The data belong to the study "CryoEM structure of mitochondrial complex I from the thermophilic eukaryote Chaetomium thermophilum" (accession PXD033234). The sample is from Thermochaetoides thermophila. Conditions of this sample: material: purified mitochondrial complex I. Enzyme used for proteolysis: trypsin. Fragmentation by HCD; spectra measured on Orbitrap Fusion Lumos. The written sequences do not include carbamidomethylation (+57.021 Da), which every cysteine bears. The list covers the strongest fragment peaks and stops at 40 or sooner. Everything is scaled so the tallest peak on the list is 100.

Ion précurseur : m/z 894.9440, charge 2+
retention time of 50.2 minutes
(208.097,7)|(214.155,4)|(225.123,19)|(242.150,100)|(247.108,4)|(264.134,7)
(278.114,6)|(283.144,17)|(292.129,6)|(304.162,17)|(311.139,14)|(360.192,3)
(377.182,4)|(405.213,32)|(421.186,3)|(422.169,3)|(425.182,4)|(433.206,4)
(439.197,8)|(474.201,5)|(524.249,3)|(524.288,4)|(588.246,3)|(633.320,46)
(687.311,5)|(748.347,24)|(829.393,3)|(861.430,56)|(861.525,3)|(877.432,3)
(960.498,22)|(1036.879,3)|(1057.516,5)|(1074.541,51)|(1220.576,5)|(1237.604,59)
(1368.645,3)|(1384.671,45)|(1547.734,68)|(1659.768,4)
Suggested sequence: IQYFYNVLDSLEER, confident, 99%
Chemical formula: C82H121N19O26
Explained intensity: 93%
Backbone bonds with an ion: 10 of 13
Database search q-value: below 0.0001
From protein: Glutamyl-tRNA(Gln) amidotransferase subunit B, mitochondrial (CTHT_0000490, G0RXV1)
Protein positions: 427-440
Species: Chaetomium thermophilum
Fragment annotation: 214.155 -> a2, 225.123 -> b2-NH3, 242.150 -> b2, 264.134 -> int. QY-CO, 278.114 -> int. YN, 283.144 -> int. YF-CO, 292.129 -> int. QY, 304.162 -> y2, 311.139 -> int. YF, 377.182 -> int. YNV, 405.213 -> b3, 425.182 -> int. FYN, 433.206 -> y3, 439.197 -> int. QYF, 474.201 -> int. YFY, 524.249 -> int. FYNV, 588.246 -> int. YFYN, 633.320 -> y5, 748.347 -> y6, 829.393 -> b6, 861.430 -> y7, 960.498 -> y8, 1057.516 -> y9-NH3, 1074.541 -> y9, 1220.576 -> y10-NH3, 1237.604 -> y10, 1384.671 -> y11, 1547.734 -> y12